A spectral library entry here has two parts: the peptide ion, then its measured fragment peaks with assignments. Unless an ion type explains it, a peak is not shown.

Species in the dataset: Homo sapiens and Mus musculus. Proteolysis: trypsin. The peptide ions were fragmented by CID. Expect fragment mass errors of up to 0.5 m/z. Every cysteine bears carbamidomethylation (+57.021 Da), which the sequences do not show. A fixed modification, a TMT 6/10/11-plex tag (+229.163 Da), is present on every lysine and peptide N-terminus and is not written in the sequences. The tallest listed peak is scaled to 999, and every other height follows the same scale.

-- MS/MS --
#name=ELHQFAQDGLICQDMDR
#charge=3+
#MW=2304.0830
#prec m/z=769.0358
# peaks
369.1 <246> = b4++
421.2 <91> = y3
442.8 <487> = b5++
472.1 <82> = b2
478.2 <417> = b6++
536.2 <101> = y4
542.1 <296> = b7++
599.6 <682> = b8++
609.2 <299> = b3
628.4 <847> = b9++
664.1 <288> = y5
664.9 <117> = y5 M+1
685.0 <999> = b10++
741.1 <534> = b11++
821.6 <221> = b12++
824.2 <941> = y6
825.2 <220> = y6 M+1
884.2 <92> = b5
917.6 <263> = y15++
937.2 <506> = y7
938.4 <198> = y7 M+1
943.0 <134> = b14++
955.4 <78> = b6
1050.2 <156> = y8
1066.4 <168> = b7-NH3 or b16++
1107.2 <396> = y9
1222.2 <320> = y10
1223.4 <155> = y10 M+1
Certainty: high, 99%